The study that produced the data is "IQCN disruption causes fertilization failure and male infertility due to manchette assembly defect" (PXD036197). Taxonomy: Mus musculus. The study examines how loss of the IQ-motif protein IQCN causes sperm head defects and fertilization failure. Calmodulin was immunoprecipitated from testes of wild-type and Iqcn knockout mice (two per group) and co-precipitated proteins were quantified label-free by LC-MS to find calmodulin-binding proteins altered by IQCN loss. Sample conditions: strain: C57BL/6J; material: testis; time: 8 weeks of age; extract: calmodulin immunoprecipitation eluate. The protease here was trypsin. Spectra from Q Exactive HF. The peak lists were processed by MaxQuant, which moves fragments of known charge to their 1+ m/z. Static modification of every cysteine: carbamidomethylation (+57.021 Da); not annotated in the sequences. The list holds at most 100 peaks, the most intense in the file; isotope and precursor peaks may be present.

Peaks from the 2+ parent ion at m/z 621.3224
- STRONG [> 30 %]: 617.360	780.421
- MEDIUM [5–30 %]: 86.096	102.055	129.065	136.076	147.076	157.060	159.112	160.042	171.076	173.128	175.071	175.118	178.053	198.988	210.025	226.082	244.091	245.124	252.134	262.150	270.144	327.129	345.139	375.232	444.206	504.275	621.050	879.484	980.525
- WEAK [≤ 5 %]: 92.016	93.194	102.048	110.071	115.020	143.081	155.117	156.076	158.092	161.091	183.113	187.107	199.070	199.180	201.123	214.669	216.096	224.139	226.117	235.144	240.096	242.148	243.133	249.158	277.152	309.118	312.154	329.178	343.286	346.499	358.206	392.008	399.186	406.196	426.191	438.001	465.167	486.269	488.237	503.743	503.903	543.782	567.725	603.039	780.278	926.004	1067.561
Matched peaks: 86.10 is L/I immonium, 102.06 is E immonium, 136.08 is Y immonium, 147.08 is a2, 157.06 is b2-H2O, 158.09 is y1-NH3, 173.13 is internal TV-CO, 175.07 is b2, 175.12 is y1, 183.11 is internal TV-H2O, 201.12 is internal TV, 243.13 is internal LE, 244.09 is b3-H2O, 245.12 is y2-NH3, 249.16 is internal YL-CO, 262.15 is y2, 277.15 is internal YL, 345.14 is b4-H2O, 358.21 is y3-NH3, 375.23 is y3, 406.20 is internal YLE, 444.21 is b5-H2O, 486.27 is y4-H2O, 504.28 is y4, 617.36 is y5, 780.42 is y6, 879.48 is y7, 980.53 is y8, 1067.56 is y9
First choice: SSSTVYLELSR - 99%
Molecular formula: C53H88N14O20; Calculated monoisotopic mass: 1240.6299 Da; Explained intensity: 62%; Cleavages seen: 9 of 10; Neutral mass: 1240.630 Da; Order not fixed by the main ion series: none